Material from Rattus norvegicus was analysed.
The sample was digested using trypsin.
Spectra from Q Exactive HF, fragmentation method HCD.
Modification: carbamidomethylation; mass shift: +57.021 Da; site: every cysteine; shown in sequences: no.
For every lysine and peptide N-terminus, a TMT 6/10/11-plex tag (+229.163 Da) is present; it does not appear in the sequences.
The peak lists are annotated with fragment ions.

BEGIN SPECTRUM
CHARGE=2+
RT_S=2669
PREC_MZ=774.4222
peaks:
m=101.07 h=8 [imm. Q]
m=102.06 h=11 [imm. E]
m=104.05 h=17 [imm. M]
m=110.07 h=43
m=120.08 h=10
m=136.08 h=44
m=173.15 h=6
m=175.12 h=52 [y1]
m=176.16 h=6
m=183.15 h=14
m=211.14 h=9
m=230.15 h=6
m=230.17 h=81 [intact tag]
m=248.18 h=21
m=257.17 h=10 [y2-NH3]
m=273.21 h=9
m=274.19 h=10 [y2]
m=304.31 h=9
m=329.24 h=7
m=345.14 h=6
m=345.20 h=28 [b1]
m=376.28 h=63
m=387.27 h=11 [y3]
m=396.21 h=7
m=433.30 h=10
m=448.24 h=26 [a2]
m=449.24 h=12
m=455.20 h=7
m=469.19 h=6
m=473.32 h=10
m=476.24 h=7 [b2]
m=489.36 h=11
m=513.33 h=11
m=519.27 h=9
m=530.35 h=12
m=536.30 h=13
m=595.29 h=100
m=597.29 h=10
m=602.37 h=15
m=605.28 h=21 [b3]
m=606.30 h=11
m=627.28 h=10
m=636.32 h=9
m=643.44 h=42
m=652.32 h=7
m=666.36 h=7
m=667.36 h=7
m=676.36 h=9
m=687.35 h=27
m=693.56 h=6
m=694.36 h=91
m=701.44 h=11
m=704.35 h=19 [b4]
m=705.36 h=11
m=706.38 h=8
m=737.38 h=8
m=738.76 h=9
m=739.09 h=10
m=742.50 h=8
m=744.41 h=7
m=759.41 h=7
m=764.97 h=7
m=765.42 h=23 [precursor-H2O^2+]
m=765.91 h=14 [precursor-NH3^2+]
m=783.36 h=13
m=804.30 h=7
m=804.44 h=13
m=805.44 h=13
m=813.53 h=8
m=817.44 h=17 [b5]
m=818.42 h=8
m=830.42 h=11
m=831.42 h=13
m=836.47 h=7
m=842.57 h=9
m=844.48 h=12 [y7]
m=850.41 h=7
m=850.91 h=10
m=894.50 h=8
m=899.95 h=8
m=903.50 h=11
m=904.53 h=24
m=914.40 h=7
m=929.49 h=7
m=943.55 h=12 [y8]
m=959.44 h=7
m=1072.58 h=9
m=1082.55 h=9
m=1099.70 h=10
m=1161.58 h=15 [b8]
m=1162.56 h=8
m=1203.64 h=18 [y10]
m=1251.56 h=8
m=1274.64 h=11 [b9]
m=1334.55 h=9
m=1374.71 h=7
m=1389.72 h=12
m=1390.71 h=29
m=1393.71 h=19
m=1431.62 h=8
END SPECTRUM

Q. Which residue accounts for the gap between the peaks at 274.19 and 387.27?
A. The observed gap, 113.08, agrees with the residue mass of leucine or isoleucine (L/I), 113.08.

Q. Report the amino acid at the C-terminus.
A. R (arginine).

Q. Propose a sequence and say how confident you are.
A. DMEVLSQEIVR, probability 0.99

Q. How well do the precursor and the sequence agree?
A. A theoretical m/z of 774.4187 puts the error at +4.6 ppm.

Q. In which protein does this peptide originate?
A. GRIP1-associated protein 1 (Gripap1, Q9JHZ4), residues 808 to 818.